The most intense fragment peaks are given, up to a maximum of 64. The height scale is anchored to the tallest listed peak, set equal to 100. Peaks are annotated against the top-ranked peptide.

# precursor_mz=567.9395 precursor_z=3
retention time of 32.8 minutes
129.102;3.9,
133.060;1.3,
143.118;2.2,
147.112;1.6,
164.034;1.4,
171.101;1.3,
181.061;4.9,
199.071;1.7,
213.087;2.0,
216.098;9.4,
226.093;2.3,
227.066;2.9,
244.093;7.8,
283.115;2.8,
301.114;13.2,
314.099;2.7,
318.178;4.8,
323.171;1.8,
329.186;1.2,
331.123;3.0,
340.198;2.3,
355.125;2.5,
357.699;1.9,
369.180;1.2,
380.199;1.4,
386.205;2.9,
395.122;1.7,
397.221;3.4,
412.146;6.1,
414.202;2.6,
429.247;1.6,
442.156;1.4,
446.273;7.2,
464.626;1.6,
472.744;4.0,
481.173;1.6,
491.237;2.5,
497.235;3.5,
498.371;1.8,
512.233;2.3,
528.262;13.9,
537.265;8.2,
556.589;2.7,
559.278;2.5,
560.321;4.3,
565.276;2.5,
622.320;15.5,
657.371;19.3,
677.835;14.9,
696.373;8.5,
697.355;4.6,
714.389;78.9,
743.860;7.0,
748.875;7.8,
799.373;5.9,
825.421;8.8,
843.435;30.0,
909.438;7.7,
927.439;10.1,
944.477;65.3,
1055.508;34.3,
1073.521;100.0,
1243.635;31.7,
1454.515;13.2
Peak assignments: 1073.521 (y10) | 714.389 (y7) | 944.477 (y9) | 1055.508 (y10-H2O) | 1243.635 (y12) | 843.435 (y8) | 657.371 (y6) | 622.320 (y12^2) | 677.835 (y13-NH3^2) | 528.262 (y10-H2O^2) | 301.114 (int(DQG)) | 927.439 (y9-NH3) | 216.098 (b2) | 825.421 (y8-H2O) | 537.265 (y10^2) | 244.093 (int(QD)) | 446.273 (y4) | 743.860 (y14^2) | 799.373 (y15-NH3^2) | 318.178 (y3) | 697.355 (y7-NH3) | 560.321 (y5) | 472.744 (y9^2) | 129.102 (y1-H2O) | 397.221 (int(GPNK)) | 331.123 (b3) | 314.099 (b3-NH3) | 414.202 (int(DQGI)) | 340.198 (int(PNK)) | 357.699 (y7^2) | 199.071 (b2-NH3) | 429.247 (y4-NH3) | 147.112 (y1) | 442.156 (b4-NH3) | 329.186 (y6^2)
Matches: {"SQDQGIETEGPNKGNK": 0.99}
Modified residues: none
Elemental formula: C68H112N22O29
Explained intensity: 84%
Bonds covered: 12 of 15
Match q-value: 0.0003
Taxon: Mus musculus
Observed mass: 1700.797 Da

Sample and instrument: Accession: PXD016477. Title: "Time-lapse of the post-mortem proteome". The sample was taken from Mus musculus. Conditions of this sample: strain: CBB6F1; material: mandible (dentary); genotype: wild type; treatment: post-mortem at 21 °C; time: 24 h post-mortem. enzyme=trypsin. Source instrument: Q Exactive.